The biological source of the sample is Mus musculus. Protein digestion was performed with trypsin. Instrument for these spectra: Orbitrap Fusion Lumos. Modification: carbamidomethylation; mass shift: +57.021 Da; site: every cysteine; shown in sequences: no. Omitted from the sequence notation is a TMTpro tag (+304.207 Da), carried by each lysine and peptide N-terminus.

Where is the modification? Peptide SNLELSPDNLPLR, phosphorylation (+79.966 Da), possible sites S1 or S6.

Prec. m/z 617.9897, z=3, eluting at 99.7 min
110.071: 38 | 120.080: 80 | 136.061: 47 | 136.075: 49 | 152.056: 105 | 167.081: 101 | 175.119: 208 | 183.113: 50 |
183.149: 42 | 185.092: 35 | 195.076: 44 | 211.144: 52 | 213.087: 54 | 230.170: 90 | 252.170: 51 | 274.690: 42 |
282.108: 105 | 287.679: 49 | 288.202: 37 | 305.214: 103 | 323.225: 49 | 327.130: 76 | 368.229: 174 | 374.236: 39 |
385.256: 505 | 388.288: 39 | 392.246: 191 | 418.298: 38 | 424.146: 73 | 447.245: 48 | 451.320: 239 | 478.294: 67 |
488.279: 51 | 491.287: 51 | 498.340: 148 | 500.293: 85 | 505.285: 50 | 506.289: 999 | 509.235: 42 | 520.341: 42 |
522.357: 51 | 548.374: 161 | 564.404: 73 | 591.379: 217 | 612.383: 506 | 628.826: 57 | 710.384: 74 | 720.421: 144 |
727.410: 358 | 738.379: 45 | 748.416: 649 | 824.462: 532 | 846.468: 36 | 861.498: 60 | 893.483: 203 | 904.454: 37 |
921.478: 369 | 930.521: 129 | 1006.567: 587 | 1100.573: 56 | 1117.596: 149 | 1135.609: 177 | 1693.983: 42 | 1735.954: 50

Result: site S6, SNLELS[Phospho]PDNLPLR. Placement on S6 fits b1 at 392.246, b2 at 506.289 and b4 at 748.416; placement on S1 does not.

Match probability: 99%
Assigned peaks:
- y1, 175.12
- y2, 288.20
- y3, 385.26
- y4, 498.34
- y5, 612.38
- y6, 727.41
- y7, 824.46
- b1, 392.25
- b2, 506.29
- b4, 748.42
- b5, 861.50
- y3-NH3, 368.23
- y6-NH3, 710.38
- y8-H3PO4, 893.48
- y8-H3PO4²⁺, 447.25
- y9-H3PO4, 1006.57
- y10-H3PO4, 1135.61
- b2-H2O, 488.28
- b6-H3PO4, 930.52
- a2, 478.29
- a3, 591.38
- a4, 720.42
- int(LP-CO), 183.15
- int(PD-CO), 185.09
- int(LP), 211.14
- int(PD), 213.09
- int(PDN), 327.13
- intact tag, 305.21